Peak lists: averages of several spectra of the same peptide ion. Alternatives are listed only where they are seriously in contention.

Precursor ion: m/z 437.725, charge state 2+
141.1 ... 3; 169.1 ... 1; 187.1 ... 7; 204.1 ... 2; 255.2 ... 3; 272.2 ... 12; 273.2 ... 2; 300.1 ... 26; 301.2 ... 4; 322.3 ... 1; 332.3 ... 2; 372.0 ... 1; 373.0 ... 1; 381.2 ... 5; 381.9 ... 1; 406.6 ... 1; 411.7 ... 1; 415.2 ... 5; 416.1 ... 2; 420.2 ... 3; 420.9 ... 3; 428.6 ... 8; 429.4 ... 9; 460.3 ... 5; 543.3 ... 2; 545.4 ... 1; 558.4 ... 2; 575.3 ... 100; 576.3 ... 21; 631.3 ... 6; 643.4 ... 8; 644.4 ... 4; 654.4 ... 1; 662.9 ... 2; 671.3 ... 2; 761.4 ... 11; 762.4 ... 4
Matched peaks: 204.1 (y2+), 460.3 (y4+), 575.3 (y5+), 761.4 (y6+), 381.2 (y6++), 300.1 (b2+), 415.2 (b3+), 543.3 (b4+), 671.3 (b5+), 187.1 (y2-NH3+), 272.2 (a2+), 643.4 (a5+), 416.1 (b3+ iso1), 576.3 (y5+ iso1), 762.4 (y6+ iso1)
Proposed peptide: LWDQQGK [toss-up] or IWDQQGK [long shot]
Leucine and isoleucine cannot be told apart here.

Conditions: The sample was taken from Escherichia coli. Fragmentation mode: CID. Fragment m/z values are accurate only to about 0.5.